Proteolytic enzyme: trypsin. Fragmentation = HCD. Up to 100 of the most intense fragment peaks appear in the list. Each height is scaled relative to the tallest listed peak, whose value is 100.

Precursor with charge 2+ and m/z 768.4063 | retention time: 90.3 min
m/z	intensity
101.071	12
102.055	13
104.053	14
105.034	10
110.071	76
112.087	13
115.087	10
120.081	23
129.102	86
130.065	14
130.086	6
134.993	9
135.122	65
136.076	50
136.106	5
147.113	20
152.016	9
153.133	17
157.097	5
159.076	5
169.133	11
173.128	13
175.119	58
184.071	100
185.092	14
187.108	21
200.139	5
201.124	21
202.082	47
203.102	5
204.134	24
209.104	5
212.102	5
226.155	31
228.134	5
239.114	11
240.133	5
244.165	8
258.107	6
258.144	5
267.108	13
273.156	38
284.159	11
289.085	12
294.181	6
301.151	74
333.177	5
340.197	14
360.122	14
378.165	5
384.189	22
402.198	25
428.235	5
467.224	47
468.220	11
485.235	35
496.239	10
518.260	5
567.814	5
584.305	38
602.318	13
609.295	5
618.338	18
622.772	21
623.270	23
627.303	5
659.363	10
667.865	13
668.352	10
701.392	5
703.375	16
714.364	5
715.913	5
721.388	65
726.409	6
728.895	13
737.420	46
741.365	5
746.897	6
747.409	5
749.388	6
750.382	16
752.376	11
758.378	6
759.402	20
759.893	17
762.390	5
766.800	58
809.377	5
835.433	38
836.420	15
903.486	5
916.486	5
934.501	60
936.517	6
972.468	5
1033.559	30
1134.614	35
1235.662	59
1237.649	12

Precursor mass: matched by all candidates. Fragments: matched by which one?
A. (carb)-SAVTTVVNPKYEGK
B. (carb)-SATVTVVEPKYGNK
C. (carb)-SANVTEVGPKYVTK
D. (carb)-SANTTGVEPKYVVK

It's A: (carb)-SAVTTVVNPKYEGK.

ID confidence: 99%
Peak identities: 102.06 = E immonium, 129.10 = y1-H2O, 130.09 = y1-NH3, 136.08 = Y immonium, 147.11 = y1, 173.13 = internal VT-CO, 184.07 = b2-H2O, 185.09 = internal TT-H2O, 187.11 = y2-NH3, 201.12 = internal VT, 202.08 = b2, 203.10 = internal TT, 204.13 = y2, 212.10 = internal NP, 226.16 = internal PK, 273.16 = a3, 301.15 = b3, 333.18 = y3, 340.20 = internal NPK, 384.19 = b4-H2O, 402.20 = b4, 485.24 = b5-H2O, 496.24 = y4, 518.26 = internal PKYE, 567.81 = y10^2, 584.31 = b6-H2O, 602.32 = b6, 618.34 = y11^2, 659.36 = y12-NH3^2, 667.87 = y12^2, 701.39 = b7, 721.39 = y6, 759.40 = precursor-H2O^2, 759.89 = precursor-NH3^2, 835.43 = y7, 916.49 = y8-H2O, 934.50 = y8, 1033.56 = y9, 1134.61 = y10, 1235.66 = y11